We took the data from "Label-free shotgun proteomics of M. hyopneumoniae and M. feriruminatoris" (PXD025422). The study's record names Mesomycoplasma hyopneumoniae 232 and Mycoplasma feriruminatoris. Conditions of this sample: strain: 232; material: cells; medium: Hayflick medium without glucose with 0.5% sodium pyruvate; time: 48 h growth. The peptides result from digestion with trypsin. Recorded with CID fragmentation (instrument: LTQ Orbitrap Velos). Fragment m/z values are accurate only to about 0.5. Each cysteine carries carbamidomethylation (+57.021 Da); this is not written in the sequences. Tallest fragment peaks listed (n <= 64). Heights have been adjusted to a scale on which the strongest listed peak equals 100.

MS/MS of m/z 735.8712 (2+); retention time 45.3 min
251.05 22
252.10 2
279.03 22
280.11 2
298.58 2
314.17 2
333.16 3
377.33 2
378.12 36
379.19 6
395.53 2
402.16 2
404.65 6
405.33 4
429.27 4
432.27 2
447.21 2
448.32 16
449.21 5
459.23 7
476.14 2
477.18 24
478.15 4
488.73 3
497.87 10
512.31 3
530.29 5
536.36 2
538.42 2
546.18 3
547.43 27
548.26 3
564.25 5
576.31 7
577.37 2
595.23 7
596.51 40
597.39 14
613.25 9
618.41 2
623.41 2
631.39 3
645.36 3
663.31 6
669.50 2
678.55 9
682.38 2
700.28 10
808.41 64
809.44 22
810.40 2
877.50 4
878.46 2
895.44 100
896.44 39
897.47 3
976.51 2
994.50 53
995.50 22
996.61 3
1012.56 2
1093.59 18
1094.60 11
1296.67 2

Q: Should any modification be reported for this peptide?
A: No, none.

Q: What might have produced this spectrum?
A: DYVVVSPDHGGAVR
How sure: almost certain, 99%

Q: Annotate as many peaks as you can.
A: 251.05 is a2 | 279.03 is b2 | 378.12 is b3 | 379.19 is b3 isotope | 402.16 is y4 | 448.32 is y9^2+ | 477.18 is b4 | 478.15 is b4 isotope | 497.87 is y10^2+ | 547.43 is y11^2+ | 576.31 is b5 | 577.37 is b5 isotope | 596.51 is y6 | 597.39 is y6 isotope | 645.36 is b6-H2O | 663.31 is b6 | 678.55 is y13^2+ | 808.41 is y8 | 809.44 is y8 isotope | 877.50 is y9-H2O | 895.44 is y9 | 896.44 is y9 isotope | 976.51 is y10-H2O | 994.50 is y10 | 995.50 is y10 isotope | 1012.56 is b9 | 1093.59 is y11 | 1094.60 is y11 isotope | 1296.67 is b13

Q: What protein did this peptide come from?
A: ribose-phosphate diphosphokinase (prsA, Q5ZZN2, Mesomycoplasma hyopneumoniae), residues 166 to 179.

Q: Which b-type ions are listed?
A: b2, b3, b4, b5, b6, b9 and b13.

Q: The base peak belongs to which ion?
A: The peak at m/z 895.44 is assigned to y9, which represents the last 9 residues (SPDHGGAVR), charge 1+.